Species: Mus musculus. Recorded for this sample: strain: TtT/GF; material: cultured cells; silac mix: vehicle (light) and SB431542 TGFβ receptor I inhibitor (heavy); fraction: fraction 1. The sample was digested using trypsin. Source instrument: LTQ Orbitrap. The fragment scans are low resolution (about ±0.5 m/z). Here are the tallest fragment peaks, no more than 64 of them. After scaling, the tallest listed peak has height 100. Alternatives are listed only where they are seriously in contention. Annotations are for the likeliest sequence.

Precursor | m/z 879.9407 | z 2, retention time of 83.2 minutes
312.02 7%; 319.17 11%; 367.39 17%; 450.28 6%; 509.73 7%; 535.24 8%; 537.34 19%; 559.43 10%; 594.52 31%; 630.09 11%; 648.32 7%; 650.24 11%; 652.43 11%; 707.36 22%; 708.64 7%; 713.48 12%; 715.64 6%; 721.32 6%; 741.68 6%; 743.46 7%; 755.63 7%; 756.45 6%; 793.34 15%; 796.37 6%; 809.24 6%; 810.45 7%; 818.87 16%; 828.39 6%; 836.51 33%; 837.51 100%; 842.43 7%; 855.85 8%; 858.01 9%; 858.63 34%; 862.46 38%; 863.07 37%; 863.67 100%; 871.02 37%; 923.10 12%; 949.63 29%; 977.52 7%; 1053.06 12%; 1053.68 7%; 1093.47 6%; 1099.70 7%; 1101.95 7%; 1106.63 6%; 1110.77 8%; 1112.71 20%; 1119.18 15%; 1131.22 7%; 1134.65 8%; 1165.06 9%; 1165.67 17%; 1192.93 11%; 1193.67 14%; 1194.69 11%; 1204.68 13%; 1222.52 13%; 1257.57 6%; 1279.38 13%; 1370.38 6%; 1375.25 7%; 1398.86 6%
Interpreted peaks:
y3 +GER[Label:13C(6)]	367.39
y5 +GL	537.34
y6 +G	594.52
y7 +L	707.36
y8 +E	836.51
y9 +L	949.63
y10 +Y	1112.71
y13++ +QNA	713.48
b7	810.45
b10 +LEL	1165.67
b11 +G	1222.52
b5-NH3	559.43
b7-NH3	793.34
b11-H2O	1204.68
precursor-H2O++	871.02
Match: DAFQNAYLELGGLGER[Label:13C(6)] [0.99]
PTMs: a heavy SILAC label on R16
Calculated mass: 1757.8680 Da
Error: -0.7 ppm
Matched intensity: 31%
Cleavages seen: 8 of 15
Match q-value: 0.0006